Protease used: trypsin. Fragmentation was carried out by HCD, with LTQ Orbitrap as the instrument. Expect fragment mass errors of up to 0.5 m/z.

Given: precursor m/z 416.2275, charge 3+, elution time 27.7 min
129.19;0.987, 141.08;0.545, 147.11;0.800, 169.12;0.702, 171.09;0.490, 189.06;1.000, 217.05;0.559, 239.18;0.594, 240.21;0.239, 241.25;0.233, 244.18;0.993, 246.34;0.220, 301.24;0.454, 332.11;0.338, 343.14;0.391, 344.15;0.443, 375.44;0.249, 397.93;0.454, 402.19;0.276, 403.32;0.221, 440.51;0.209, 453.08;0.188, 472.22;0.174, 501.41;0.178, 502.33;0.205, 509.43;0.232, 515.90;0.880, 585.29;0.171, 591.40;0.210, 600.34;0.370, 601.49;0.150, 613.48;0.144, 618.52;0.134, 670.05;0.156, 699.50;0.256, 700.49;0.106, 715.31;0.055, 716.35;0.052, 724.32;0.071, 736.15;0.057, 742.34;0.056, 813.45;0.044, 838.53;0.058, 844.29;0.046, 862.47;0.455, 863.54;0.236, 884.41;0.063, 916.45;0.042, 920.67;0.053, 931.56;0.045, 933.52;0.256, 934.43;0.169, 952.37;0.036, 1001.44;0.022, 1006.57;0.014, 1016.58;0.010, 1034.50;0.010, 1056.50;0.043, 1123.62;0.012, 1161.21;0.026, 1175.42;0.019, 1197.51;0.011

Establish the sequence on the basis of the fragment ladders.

The 3+ precursor at m/z 416.2275 corresponds to a neutral mass of 1245.661 Da.

Here is the y series, read from the C-terminus and starting from water plus a proton (19.018):
y1 147.11: +128.09 = K/Q
y2 246.34: +99.23 = V
y3 343.14: +96.80 = P
y4 472.22: +129.08 = E
y5 600.34: +128.12 = K/Q
y6 699.50: +99.16 = V
y7 862.47: +162.97 = Y
y8 933.52: +71.05 = A
Last y ion to MH+: 313.15 = an unresolved gap

b series, N-terminal residue first, counted from a proton (1.007):
b2 217.05: +216.04 = maybe D + T, or E + S; order not shown
b? 1001.44: +784.39 = an unresolved gap
From the final b ion to the full peptide (MH+, water subtracted): 227.22 = maybe A + R, or K/Q + V, or L/I + N; order not shown

Given the precursor mass, the b ion at 217.05 and the y ion at 933.52 break bonds that are 97.11 apart: P

Partial sequence: (216.04 Da)PAYV(K/Q)EPV(K/Q).

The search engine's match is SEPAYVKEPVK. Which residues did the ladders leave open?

SE accounts for the 216.04 gap (calc. 216.075).
Calculated mass 1245.661 Da; observed 1245.661 Da.

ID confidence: very high, 99%
Assigned peaks: 147.11 y1, 189.06 a2, 217.05 b2, 246.34 y2, 343.14 y3, 344.15 y9^3+, 453.08 b8^2+, 472.22 y4, 501.41 b9^2+, 515.90 y9^2+, 600.34 y5, 601.49 y5 M+1, 699.50 y6, 700.49 y6 M+1, 862.47 y7, 863.54 y7 M+1, 916.45 y8-NH3, 933.52 y8, 934.43 y8 M+1, 1001.44 b9